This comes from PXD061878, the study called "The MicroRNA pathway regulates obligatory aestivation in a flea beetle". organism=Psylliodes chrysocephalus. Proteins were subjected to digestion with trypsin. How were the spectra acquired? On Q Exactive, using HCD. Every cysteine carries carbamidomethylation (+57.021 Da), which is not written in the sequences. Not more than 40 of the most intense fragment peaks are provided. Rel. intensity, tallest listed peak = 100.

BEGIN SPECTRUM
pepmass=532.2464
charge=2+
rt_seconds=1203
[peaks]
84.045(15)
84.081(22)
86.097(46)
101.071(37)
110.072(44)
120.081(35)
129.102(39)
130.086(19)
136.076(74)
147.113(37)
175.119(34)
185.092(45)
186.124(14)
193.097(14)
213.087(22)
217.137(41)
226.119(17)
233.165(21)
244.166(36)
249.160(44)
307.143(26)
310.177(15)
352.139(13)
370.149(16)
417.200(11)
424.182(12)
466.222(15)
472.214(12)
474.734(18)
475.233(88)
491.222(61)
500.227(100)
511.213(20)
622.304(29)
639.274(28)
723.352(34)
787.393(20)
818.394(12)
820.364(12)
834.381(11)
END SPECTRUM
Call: DPQTFPACK
Estimated confidence: confident
Molecular formula: C46H70N12O15S | Monoisotopic mass: 1062.4804 Da | Error: -2.1 ppm | Intensity explained: 43% | Cleavages seen: 7 of 8 | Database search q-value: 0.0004 | Protein match: Uncharacterized protein (PSYICH_LOCUS2983, A0A9P0CMK9) | Taxon: Psylliodes chrysocephalus | Observed mass: 1062.478 Da
Assignments:
84.05,imm(Q-NH3)
84.08,imm(K-NH3)
101.07,imm(Q)
120.08,imm(F)
129.10,y1-H2O
130.09,y1-NH3
147.11,y1
185.09,a2
213.09,b2
307.14,y2
417.20,y7-H2O^2
424.18,b4-H2O
466.22,y8-NH3^2
474.73,y8^2
475.23,y4
622.30,y5
723.35,y6
834.38,y7-NH3